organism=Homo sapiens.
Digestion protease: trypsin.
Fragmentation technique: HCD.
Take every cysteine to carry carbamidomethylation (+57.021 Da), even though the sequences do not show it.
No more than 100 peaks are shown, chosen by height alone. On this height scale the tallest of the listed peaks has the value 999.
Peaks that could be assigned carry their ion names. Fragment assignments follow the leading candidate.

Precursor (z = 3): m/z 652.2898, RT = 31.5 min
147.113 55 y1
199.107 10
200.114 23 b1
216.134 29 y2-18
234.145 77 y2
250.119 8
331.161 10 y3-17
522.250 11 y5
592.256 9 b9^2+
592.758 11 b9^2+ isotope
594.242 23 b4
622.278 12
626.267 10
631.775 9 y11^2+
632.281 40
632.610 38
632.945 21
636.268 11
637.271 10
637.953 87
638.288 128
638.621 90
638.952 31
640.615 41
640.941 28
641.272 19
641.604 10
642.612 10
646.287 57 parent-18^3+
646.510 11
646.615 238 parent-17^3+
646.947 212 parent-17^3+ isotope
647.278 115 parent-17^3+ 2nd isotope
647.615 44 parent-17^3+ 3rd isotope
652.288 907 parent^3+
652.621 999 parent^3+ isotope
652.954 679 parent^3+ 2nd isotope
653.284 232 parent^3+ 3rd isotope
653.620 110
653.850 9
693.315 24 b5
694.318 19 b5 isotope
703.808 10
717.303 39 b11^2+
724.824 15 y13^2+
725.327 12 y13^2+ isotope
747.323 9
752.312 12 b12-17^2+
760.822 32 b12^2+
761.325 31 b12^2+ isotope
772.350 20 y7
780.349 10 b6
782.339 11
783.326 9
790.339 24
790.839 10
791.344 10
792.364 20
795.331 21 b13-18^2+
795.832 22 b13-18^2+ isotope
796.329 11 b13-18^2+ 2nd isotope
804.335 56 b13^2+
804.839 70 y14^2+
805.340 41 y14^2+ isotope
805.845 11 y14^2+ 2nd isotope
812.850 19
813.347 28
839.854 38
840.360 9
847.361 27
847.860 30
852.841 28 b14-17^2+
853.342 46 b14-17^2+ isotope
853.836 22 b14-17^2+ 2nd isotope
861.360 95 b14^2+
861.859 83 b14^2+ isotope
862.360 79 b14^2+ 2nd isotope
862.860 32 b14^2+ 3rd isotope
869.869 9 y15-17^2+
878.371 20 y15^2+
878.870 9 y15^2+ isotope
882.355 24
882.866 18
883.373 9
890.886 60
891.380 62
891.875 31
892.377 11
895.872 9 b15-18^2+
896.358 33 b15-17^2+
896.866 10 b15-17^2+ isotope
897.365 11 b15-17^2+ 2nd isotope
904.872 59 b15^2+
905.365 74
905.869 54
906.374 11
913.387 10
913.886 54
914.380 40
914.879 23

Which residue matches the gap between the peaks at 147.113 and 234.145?
Observed difference: 87.032. Matching residue: serine (S). Residue mass: 87.032.

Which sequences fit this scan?
(carb)-RFCSVSCSRSYSSNSK
ID confidence: high
Lower-ranked matches: none close

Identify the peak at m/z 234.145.
m/z 234.145 = y2; the last 2 residues (SK), charge 1+.

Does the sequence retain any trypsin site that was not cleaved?
No cut occurred after R1 and R9, so the count is 2.